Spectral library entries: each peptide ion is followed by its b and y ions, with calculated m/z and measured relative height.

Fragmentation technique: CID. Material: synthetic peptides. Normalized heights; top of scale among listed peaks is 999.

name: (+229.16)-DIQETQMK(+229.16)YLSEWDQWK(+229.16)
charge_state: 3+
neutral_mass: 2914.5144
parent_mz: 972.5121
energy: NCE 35
ions:
  345.197: 135  # b1
  376.276: 189  # y1
  458.281: 67  # b2
  562.355: 108  # y2
  586.340: 122  # b3
  690.414: 580  # y3
  715.382: 95  # b4
  716.897: 243  # b8++
  742.375: 40  # y9++
  798.429: 419  # b9++
  805.441: 162  # y4
  816.430: 122  # b5
  854.971: 567  # b10++
  898.487: 203  # b11++
  921.004: 162  # y10++
  944.489: 364  # b6
  963.008: 364  # b12++
  986.524: 67  # y11++
  991.520: 162  # y5
  1050.553: 54  # y12++
  1056.048: 122  # b13++
  1075.529: 40  # b7
  1101.077: 175  # y13++
  1113.561: 999  # b14++
  1120.562: 122  # y6
  1165.598: 54  # y14++
  1177.591: 135  # b15++
  1207.594: 243  # y7
  1229.627: 175  # y15++
  1270.630: 108  # b16++
  1286.170: 230  # y16++
  1320.679: 95  # y8
  1432.787: 40  # b8
  1483.742: 67  # y9
  1708.934: 13  # b10

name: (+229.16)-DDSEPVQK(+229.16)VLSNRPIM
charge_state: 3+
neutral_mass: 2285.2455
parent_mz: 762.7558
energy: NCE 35
ions:
  263.142: 64  # y2
  345.197: 161  # b1
  360.195: 32  # y3
  460.224: 451  # b2
  516.296: 64  # y4
  547.256: 129  # b3
  630.339: 193  # y5
  643.894: 193  # y9++
  676.299: 548  # b4
  679.372: 999  # b8++
  707.924: 419  # y10++
  717.371: 322  # y6
  728.906: 322  # b9++
  773.352: 32  # b5
  785.448: 483  # b10++
  805.984: 967  # y12++
  828.964: 161  # b11++
  830.455: 226  # y7
  870.506: 64  # y13++
  872.420: 161  # b6
  885.986: 226  # b12++
  914.022: 967  # y14++
  929.524: 193  # y8
  964.036: 97  # b13++
  971.535: 290  # y15++
  1000.478: 97  # b7
  1286.782: 32  # y9
  1414.840: 32  # y10
  1456.805: 32  # b9

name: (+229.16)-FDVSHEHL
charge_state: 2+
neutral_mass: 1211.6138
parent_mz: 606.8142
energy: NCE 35
ions:
  269.161: 160  # y2
  377.239: 10  # b1
  398.203: 40  # y3
  408.216: 20  # b5++
  472.737: 130  # b6++
  492.266: 190  # b2
  535.262: 30  # y4
  541.267: 999  # b7++
  591.334: 70  # b3
  622.294: 20  # y5
  678.366: 50  # b4
  721.363: 110  # y6
  815.425: 130  # b5
  836.390: 10  # y7
  944.468: 400  # b6

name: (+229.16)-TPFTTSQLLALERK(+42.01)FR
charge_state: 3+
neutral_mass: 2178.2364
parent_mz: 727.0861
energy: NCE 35
ions:
  322.187: 10  # y2
  324.701: 100  # y4++
  331.218: 110  # b1
  492.293: 30  # y3
  575.339: 50  # b3
  648.394: 20  # y4
  658.396: 30  # y10++
  676.387: 40  # b4
  701.912: 10  # y11++
  752.436: 20  # y12++
  777.434: 40  # y5
  802.960: 40  # y13++
  844.483: 30  # b13++
  864.466: 10  # b6
  876.494: 40  # y14++
  925.020: 999  # y15++
  929.535: 50  # b14++
  961.558: 20  # y7
  992.525: 70  # b7
  1003.070: 150  # b15++
  1105.609: 30  # b8
  1531.857: 20  # b12

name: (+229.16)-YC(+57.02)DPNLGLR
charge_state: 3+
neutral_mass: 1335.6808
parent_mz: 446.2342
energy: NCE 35
ions:
  173.116: 10  # y3++
  175.119: 110  # y1
  288.203: 70  # y2
  335.206: 999  # y6++
  345.224: 490  # y3
  393.234: 210  # b1
  458.309: 80  # y4
  472.735: 40  # y8++
  553.264: 150  # b2
  572.352: 60  # y5
  668.291: 260  # b3
  669.404: 400  # y6
  784.431: 110  # y7

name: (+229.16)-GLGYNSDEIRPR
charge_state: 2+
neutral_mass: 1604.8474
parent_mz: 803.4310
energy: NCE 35
ions:
  272.172: 77  # y2
  287.192: 38  # b1
  400.276: 58  # b2
  457.297: 38  # b3
  541.357: 250  # y4
  603.797: 19  # y10++
  620.361: 77  # b4
  660.339: 19  # y11++
  667.849: 192  # b10++
  670.399: 557  # y5
  716.375: 346  # b11++
  734.403: 135  # b5
  785.426: 500  # y6
  821.435: 38  # b6
  872.458: 38  # y7
  936.462: 999  # b7
  986.501: 19  # y8
  1065.505: 403  # b8
  1178.589: 58  # b9
  1206.586: 38  # y10
  1319.670: 19  # y11
  1334.690: 135  # b10
  1431.743: 38  # b11

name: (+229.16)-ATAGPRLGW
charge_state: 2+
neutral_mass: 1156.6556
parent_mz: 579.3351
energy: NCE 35
ions:
  205.097: 143  # y1
  262.119: 321  # y2
  301.207: 500  # b1
  343.193: 71  # y6++
  375.203: 71  # y3
  378.711: 143  # y7++
  392.237: 999  # b6++
  402.255: 321  # b2
  429.235: 107  # y8++
  448.779: 143  # b7++
  473.292: 428  # b3
  477.290: 464  # b8++
  530.314: 606  # b4
  531.304: 143  # y4
  627.366: 36  # b5
  628.357: 143  # y5
  685.378: 357  # y6
  756.415: 392  # y7
  857.463: 820  # y8

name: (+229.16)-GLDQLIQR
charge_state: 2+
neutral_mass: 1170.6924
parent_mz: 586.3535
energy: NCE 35
ions:
  175.119: 40  # y1
  287.192: 30  # b1
  303.178: 20  # y2
  400.276: 40  # b2
  416.262: 20  # y3
  443.261: 10  # y7++
  515.303: 999  # b3
  529.346: 20  # y4
  643.361: 110  # b4
  657.404: 879  # y5
  756.445: 250  # b5
  772.431: 50  # y6
  869.529: 210  # b6
  885.515: 30  # y7
  997.588: 160  # b7

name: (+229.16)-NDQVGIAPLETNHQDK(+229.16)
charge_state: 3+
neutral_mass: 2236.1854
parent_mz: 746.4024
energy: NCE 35
ions:
  344.213: 50  # b1
  376.276: 430  # y1
  378.714: 150  # y4++
  435.735: 30  # y5++
  459.240: 360  # b2
  486.259: 110  # y6++
  491.303: 330  # y2
  550.780: 60  # y7++
  587.299: 220  # b3
  607.322: 30  # y8++
  619.361: 539  # y3
  655.849: 749  # y9++
  686.367: 280  # b4
  691.367: 300  # y10++
  756.420: 180  # y4
  776.420: 100  # y12++
  809.923: 250  # b13++
  825.954: 50  # y13++
  856.473: 500  # b6
  870.463: 140  # y5
  873.952: 150  # b14++
  889.984: 50  # y14++
  927.510: 999  # b7
  931.466: 270  # b15++
  947.497: 40  # y15++
  971.511: 190  # y6
  1024.562: 20  # b8
  1100.553: 90  # y7
  1137.646: 70  # b9
  1213.637: 20  # y8
  1266.689: 150  # b10
  1310.690: 150  # y9
  1367.737: 40  # b11
  1381.727: 20  # y10
  1481.780: 90  # b12

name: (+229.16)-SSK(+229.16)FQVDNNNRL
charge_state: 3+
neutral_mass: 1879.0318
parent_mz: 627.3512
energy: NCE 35
ions:
  317.202: 77  # b1
  381.250: 230  # b3++
  454.784: 230  # b4++
  518.813: 999  # b5++
  568.347: 538  # b6++
  630.332: 845  # y5
  682.882: 230  # b8++
  738.910: 154  # y10++
  739.904: 461  # b9++
  745.359: 230  # y6
  782.426: 307  # y11++
  796.925: 307  # b10++
  844.427: 307  # y7
  972.486: 77  # y8

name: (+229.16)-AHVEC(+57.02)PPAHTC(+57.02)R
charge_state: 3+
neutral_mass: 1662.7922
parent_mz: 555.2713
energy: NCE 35
ions:
  175.119: 20  # y1
  269.171: 40  # b3++
  287.132: 20  # y4++
  301.207: 30  # b1
  322.650: 80  # y5++
  333.692: 150  # b4++
  335.150: 30  # y2
  371.177: 90  # y6++
  413.708: 410  # b5++
  419.703: 999  # y7++
  436.197: 120  # y3
  438.266: 180  # b2
  462.234: 100  # b6++
  499.718: 180  # y8++
  510.760: 60  # b7++
  537.335: 420  # b3
  564.240: 20  # y9++
  573.256: 140  # y4
  613.774: 40  # y10++
  614.808: 60  # b9++
  644.293: 80  # y5
  665.332: 30  # b10++
  666.377: 240  # b4
  682.303: 20  # y11++
  741.346: 230  # y6
  745.348: 20  # b11++
  826.408: 270  # b5
  838.399: 310  # y7
  998.430: 30  # y8
  1091.551: 10  # b8

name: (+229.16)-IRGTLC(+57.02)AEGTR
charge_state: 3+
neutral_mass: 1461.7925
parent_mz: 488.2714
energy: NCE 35
ions:
  175.119: 219  # y1
  231.619: 12  # y4++
  250.181: 122  # b2++
  276.167: 37  # y2
  278.692: 37  # b3++
  329.216: 97  # b4++
  333.188: 828  # y3
  343.254: 85  # b1
  347.153: 85  # y6++
  385.758: 122  # b5++
  403.695: 37  # y7++
  454.219: 49  # y8++
  462.231: 512  # y4
  465.773: 500  # b6++
  499.355: 24  # b2
  501.292: 390  # b7++
  533.268: 646  # y5
  556.377: 61  # b3
  560.780: 37  # y10++
  565.813: 999  # b8++
  594.324: 500  # b9++
  644.848: 573  # b10++
  657.424: 24  # b4
  693.298: 548  # y6
  770.509: 37  # b5
  806.383: 97  # y7
  907.430: 24  # y8
  930.539: 12  # b6
  964.452: 73  # y9
  1001.576: 24  # b7
  1187.640: 12  # b9

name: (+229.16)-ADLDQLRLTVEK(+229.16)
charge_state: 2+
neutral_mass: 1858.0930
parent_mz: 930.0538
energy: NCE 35
ions:
  301.207: 53  # b1
  376.276: 306  # y1
  416.234: 266  # b2
  487.813: 53  # y6++
  505.318: 146  # y2
  529.318: 67  # b3
  544.355: 27  # y7++
  577.840: 40  # b8++
  604.387: 93  # y3
  608.385: 839  # y8++
  644.345: 626  # b4
  665.898: 67  # y9++
  677.898: 40  # b10++
  705.434: 133  # y4
  722.440: 999  # y10++
  742.420: 266  # b11++
  772.404: 280  # b5
  779.954: 67  # y11++
  818.518: 160  # y5
  885.488: 160  # b6
  974.620: 67  # y6
  1041.589: 80  # b7
  1087.704: 67  # y7
  1154.673: 40  # b8
  1215.762: 426  # y8
  1255.721: 27  # b9
  1330.789: 67  # y9
  1354.789: 53  # b10
  1443.873: 160  # y10
  1483.832: 200  # b11
  1558.900: 53  # y11